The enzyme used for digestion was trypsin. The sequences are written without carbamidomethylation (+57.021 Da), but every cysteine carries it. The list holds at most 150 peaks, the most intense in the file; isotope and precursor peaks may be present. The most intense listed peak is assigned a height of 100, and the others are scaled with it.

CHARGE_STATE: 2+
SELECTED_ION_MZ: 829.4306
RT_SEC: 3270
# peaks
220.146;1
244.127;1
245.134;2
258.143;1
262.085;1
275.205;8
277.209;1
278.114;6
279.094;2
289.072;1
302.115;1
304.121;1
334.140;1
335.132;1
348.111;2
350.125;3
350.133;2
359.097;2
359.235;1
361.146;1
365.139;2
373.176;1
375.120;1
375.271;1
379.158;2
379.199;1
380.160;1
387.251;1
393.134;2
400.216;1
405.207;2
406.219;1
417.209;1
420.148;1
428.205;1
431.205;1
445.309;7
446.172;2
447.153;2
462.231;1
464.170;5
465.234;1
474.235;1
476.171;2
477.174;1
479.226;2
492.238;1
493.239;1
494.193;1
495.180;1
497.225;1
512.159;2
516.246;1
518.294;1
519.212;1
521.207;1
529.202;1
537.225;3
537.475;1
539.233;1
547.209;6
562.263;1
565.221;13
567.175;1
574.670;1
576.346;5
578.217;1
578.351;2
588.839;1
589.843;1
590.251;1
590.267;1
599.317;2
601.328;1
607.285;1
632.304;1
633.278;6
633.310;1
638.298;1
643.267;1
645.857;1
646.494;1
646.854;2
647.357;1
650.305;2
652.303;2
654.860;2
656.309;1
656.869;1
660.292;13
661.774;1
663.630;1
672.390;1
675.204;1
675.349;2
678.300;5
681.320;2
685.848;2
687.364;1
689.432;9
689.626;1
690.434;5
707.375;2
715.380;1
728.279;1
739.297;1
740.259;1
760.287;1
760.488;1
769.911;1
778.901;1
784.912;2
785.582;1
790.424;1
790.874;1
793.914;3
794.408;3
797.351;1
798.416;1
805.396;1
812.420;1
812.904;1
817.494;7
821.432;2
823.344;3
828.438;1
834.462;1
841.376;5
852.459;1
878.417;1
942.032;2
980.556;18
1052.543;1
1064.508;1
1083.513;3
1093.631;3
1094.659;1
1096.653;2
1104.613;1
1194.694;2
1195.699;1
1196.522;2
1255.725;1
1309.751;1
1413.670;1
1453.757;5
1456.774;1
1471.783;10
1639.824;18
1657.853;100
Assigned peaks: 275.205 (y2+) | 445.309 (y4+) | 576.346 (y5+) | 689.432 (y6+) | 817.494 (y7+) | 980.556 (y8+) | 1093.631 (y9+) | 1194.694 (y10+) | 654.860 (y11++) | 1471.783 (y12+) | 793.914 (y13++) | 350.133 (b3+) | 464.170 (b4+) | 565.221 (b5+) | 678.300 (b6+) | 841.376 (b7+) | 588.839 (y10-H2O++) | 645.857 (y11-H2O++) | 1453.757 (y12-H2O+) | 784.912 (y13-H2O++) | 446.172 (b4-H2O+) | 447.153 (b4-NH3+) | 547.209 (b5-H2O+) | 660.292 (b6-H2O+) | 823.344 (b7-H2O+) | 1064.508 (b9-H2O+) | 1196.522 (b10-NH3+) | 537.225 (a5+) | 650.305 (a6+) | 1657.853 (precursor+) | 361.146 (internal YNT-H2O) | 379.158 (internal YNT) | 393.134 (internal DYN) | 405.207 (internal IYQ) | 492.238 (internal YNTI) | 518.294 (internal IYQL) | 380.160 (internal YNT isotope) | 690.434 (y6+ isotope) | 1195.699 (y10+ isotope)
Matches: {"ADYNTIYQLMAVKK": "very strong, 99%"}
Chemical formula: C75H120N18O22S
Explained intensity: 62%
Bonds covered: 11 of 13
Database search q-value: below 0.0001
Observed mass: 1656.847 Da
Residues whose order the peaks leave open: A11-V12